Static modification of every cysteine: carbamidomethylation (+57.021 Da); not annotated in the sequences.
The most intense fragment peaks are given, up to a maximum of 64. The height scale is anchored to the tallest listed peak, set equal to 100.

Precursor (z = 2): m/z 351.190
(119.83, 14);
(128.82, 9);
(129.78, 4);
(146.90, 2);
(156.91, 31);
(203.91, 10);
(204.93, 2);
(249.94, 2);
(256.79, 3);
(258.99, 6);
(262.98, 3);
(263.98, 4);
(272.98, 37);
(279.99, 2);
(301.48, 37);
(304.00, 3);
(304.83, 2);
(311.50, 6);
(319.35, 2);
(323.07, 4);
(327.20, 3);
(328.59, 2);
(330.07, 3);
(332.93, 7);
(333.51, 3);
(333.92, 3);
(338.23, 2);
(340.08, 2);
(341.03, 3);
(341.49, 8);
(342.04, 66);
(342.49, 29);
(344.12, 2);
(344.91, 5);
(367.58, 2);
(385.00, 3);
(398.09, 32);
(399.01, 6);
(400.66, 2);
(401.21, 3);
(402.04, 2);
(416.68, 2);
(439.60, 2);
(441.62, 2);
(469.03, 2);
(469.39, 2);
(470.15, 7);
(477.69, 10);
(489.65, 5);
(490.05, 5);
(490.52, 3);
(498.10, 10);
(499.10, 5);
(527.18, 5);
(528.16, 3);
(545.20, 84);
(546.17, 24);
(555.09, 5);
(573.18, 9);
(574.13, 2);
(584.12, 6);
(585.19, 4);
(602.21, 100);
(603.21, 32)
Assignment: VGFGHGK
Certainty: 0.99
Modifications: none
Cleavages seen: 6 of 6
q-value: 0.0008
Observed mass: 700.365 Da
Stretches of unproven order: none
Ions assigned: {"602.21": "y6", "545.20": "y5", "342.04": "parent-H2O++", "272.98": "y5++", "301.48": "y6++", "603.21": "y6 isotope", "398.09": "y4", "156.91": "b2", "546.17": "y5 isotope", "119.83": "imm(F)", "498.10": "b5", "203.91": "y2", "470.15": "a5", "399.01": "y4 isotope", "555.09": "b6", "499.10": "b5 isotope", "323.07": "y3-H2O", "304.00": "b3", "341.03": "y3"}

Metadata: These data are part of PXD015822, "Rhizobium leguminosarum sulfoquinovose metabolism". Sample source (organism): Rhizobium cf. leguminosarum. Experimental condition: material: whole cell lysate; treatment: sulfoquinovose. Cleavage enzyme: trypsin. Instrument = LTQ Orbitrap Elite; fragmentation = CID. The fragment scans are low resolution (about ±0.5 m/z).